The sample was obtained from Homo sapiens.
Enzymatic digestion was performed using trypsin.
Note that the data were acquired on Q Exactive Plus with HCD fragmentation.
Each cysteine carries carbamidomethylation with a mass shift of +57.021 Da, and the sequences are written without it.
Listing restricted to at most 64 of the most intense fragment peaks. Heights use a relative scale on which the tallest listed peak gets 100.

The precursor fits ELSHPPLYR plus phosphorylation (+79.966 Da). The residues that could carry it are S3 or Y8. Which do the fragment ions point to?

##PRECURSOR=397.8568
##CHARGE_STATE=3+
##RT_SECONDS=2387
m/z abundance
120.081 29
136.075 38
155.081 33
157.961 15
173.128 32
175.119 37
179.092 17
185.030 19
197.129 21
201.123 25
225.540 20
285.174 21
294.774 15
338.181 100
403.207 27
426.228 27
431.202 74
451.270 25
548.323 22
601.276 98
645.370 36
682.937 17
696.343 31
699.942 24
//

Modified at S3: ELS[+79.9663]HPPLYR. There is a fit between y2 at 338.181, y3 at 451.270 and y5 at 645.370 and S3, and none between y2 at 338.181, y3 at 451.270 and y5 at 645.370 and Y8.

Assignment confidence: 0.99
Peak identities:
- 175.119: y1
- 338.181: y2
- 451.270: y3
- 548.323: y4
- 645.370: y5
- 426.228: y7-H3PO4++
- 136.075: imm(Y)